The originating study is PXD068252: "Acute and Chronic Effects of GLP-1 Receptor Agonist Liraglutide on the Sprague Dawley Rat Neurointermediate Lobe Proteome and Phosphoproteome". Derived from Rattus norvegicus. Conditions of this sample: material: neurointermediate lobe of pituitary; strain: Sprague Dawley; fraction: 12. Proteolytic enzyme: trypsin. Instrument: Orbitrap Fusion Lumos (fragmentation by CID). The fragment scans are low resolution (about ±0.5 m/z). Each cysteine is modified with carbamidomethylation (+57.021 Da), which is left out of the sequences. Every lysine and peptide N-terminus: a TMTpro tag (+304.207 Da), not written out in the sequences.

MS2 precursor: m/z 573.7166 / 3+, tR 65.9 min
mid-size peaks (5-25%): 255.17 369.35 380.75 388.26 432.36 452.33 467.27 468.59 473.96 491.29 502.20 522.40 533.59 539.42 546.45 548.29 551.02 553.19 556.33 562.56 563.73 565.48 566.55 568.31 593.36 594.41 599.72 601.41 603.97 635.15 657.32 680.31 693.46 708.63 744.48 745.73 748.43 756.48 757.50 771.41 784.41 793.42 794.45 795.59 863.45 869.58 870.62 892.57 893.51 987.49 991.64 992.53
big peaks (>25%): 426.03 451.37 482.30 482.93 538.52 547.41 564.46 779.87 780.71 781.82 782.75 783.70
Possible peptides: {"KLIYAAK": "very high, 99%"}
PTMs: only the fixed ones | Elemental formula: C63[13C]21H142N12[15N]6O18 | Share of listed intensity explained: 22% | Bonds covered: 6 of 6 | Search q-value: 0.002 | Source protein: Melanoma inhibitory activity protein 2 (Mia2, A0A8I5ZSK4) | Species: Rattus norvegicus | Observed mass: 1718.128 Da
Fragment annotation: y1 451.37, b3++ 482.30, b2++ 426.03, b5++ 599.72, y4 756.48, y1 isotope 452.33, b4++ 563.73, b6++ 635.15, y3 593.36, b1++ 369.35, y2 522.40, y3 isotope 594.41, y5 869.58